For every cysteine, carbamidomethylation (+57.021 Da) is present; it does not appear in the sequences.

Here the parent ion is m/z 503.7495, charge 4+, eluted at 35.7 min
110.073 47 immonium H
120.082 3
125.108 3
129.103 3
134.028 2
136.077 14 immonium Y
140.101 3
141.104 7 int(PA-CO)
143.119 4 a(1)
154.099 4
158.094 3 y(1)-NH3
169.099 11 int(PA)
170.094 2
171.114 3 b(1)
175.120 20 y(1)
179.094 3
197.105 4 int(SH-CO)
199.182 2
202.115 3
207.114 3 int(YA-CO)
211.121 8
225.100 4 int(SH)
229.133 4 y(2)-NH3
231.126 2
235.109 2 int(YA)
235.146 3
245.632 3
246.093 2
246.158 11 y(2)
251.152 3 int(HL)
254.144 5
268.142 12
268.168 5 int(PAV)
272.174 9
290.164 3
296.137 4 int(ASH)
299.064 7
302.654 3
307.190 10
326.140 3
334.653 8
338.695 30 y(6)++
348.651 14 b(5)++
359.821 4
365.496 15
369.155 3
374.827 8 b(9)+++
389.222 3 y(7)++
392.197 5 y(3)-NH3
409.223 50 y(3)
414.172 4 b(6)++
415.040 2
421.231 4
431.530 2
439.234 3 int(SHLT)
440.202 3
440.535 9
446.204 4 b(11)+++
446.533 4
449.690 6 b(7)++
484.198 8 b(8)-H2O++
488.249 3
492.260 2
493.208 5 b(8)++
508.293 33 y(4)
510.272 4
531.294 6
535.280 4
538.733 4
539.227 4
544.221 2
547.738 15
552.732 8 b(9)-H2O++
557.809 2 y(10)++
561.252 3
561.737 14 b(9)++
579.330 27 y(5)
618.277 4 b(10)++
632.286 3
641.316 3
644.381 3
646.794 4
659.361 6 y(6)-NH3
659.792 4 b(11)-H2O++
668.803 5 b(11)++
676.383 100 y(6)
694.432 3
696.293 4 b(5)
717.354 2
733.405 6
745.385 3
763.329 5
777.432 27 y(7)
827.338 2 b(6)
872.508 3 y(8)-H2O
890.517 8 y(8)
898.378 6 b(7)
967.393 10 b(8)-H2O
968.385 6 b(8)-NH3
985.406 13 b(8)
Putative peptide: [+42.0106]-KHNNCMASHLTPAVYAR
Probability: 99%
Other possibilities: n/a
Mods: acetylation on the N-terminus
Monoisotopic mass: 2010.9516 Da
Matched intensity: 71%
Source protein: Creatine kinase U-type, mitochondrial (CKMT1A, P12532)
Location: 58-74
Protein's organism: Homo sapiens
Precursor neutral mass: 2010.969 Da
Order taken from the database: H2-C5

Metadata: organism=Homo sapiens. The protease here was trypsin. Dissociation method: HCD.